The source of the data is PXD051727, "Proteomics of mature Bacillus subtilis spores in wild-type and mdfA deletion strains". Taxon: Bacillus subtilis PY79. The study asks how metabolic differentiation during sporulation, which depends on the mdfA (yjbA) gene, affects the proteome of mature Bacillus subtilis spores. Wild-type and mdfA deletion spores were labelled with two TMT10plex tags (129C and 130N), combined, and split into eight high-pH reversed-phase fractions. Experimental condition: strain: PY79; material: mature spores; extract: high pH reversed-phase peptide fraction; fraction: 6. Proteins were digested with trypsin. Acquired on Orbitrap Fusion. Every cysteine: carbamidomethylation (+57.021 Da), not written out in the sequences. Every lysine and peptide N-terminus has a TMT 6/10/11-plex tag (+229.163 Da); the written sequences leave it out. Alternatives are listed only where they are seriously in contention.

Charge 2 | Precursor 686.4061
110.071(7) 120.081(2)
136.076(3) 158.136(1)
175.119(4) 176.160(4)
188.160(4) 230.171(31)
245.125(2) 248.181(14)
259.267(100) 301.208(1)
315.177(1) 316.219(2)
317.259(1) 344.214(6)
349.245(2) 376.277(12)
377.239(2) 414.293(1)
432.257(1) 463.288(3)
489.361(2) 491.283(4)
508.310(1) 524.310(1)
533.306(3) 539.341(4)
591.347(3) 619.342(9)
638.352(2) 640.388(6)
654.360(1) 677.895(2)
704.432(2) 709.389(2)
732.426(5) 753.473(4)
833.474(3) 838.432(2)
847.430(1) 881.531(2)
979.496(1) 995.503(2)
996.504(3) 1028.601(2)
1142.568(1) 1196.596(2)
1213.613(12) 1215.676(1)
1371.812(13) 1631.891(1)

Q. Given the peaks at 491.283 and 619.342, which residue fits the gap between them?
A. Measured gap 128.059 versus residue mass 128.059: a match to glutamine (Q).

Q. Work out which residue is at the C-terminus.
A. Lysine (K)

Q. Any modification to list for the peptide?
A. No modifications to list.

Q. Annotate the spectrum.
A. y1 +K at 376.277, y2 +Y at 539.341, y3 +T at 640.388, y4 +L at 753.473, y4++ at 377.239, y5 +Q at 881.531, y6 +F at 1028.601, b1 +N at 344.214, b2 +F at 491.283, b3 +Q at 619.342, b4 +L at 732.426, b5 +T at 833.474, a1 at 316.219, a2 at 463.288, a3 at 591.347, a4 at 704.432, parent-NH3++ at 677.895, parent at 1371.812, imm(F) at 120.081, imm(Y) at 136.076, tag ion at 230.171

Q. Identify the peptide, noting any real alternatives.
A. NFQLTYK - 0.99

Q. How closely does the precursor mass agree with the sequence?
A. The calculated m/z is 686.4055, so the error is +0.9 ppm.

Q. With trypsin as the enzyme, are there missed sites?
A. The peptide contains none.